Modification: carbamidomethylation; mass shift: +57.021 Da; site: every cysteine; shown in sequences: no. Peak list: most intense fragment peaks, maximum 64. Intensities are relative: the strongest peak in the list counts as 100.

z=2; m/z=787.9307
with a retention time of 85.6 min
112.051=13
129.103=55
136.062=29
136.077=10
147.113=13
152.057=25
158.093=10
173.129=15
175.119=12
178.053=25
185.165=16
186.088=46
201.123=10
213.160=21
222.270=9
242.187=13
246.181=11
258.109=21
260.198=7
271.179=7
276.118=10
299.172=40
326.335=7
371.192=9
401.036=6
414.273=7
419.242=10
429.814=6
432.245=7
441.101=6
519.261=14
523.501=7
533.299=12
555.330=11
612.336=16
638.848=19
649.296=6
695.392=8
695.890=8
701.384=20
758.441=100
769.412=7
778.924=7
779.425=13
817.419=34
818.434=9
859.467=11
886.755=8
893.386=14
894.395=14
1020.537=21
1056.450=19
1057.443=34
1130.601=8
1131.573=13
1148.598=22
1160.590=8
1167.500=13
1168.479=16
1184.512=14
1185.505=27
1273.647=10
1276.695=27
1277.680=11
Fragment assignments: {"y(7)": 758.441, "y(1)-H2O": 129.103, "b(2)": 186.088, "b(3)": 299.172, "b(7)": 817.419, "y(11)": 1276.695, "y(10)": 1148.598, "y(9)": 1020.537, "y(11)++": 638.848, "int. PKTGEV": 612.336, "int. KQFD": 519.261, "prec-NH3++": 779.425, "int. IK": 242.187, "y(10)-NH3": 1131.573, "y(1)": 147.113, "y(5)": 533.299, "b(5)": 555.330, "y(2)": 246.181, "a(2)": 158.093, "y(12)++ isotope": 695.890, "y(12)++": 695.392, "prec-H2O++": 778.924, "y(4)": 432.245, "a(3)": 271.179}
ID: NAIKQFDPKTGEVK [almost certain]
Modified residues: none | Calculated monoisotopic mass: 1573.8464 Da | Share of listed intensity explained: 50% | Bonds covered: 9 of 13 | Neutral mass: 1573.847 Da

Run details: The analysed material came from Staphylococcus aureus. Sample details: material: cytoplasmic proteins; method: label-free nanoLC-MS/MS. The proteins had been digested by trypsin.